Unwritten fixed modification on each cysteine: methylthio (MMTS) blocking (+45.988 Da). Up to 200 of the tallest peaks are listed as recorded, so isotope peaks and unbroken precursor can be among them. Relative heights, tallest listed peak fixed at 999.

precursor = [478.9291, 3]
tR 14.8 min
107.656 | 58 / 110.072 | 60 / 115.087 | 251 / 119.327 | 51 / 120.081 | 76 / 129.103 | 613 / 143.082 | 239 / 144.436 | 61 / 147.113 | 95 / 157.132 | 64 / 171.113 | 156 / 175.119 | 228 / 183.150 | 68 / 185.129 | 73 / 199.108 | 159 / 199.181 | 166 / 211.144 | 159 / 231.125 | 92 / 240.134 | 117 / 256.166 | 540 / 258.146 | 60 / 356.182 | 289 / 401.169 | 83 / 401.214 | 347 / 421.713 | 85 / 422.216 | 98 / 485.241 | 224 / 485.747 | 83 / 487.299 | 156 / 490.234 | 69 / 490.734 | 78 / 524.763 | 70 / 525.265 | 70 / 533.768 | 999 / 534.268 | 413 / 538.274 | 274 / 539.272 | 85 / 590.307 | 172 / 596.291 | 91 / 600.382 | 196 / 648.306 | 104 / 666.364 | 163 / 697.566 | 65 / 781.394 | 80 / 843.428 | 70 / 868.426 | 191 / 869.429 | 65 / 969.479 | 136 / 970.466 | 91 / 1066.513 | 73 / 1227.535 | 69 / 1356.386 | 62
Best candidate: AALLPTSDKHPER [near certain]
Calculated monoisotopic mass: 1433.7627 Da; Precursor error: +1.9 ppm; Share of listed intensity explained: 65%; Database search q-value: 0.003; Measured neutral mass: 1433.765 Da; Specificity: one end was not made by the enzyme; Stretches of unproven order: P11-E12
Peak annotations: 110.072 [imm H]; 115.087 [a2+]; 143.082 [b2+]; 157.132 [int(AL-CO)]; 171.113 [int(PT-CO)]; 175.119 [y1+]; 183.150 [int(LP-CO)]; 185.129 [int(AL)]; 199.108 [int(PT)]; 211.144 [int(LP)]; 256.166 [b3+]; 401.169 [int(PTSD)]; 401.214 [y3+]; 485.241 [y8++]; 485.747 [y8++ 13C]; 524.763 [y9-H2O++]; 525.265 [y9-H2O++ 13C]; 533.768 [y9++]; 534.268 [y9++ 13C]; 538.274 [y4+]; 539.272 [y4+ 13C]; 590.307 [y10++]; 666.364 [y5+]; 781.394 [y6+]; 868.426 [y7+]; 869.429 [y7+ 13C]; 969.479 [y8+]

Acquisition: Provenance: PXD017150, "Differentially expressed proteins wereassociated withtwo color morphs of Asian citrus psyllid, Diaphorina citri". Origin (species): Diaphorina citri. Enzyme: trypsin. The mass spectrometer was Q Exactive.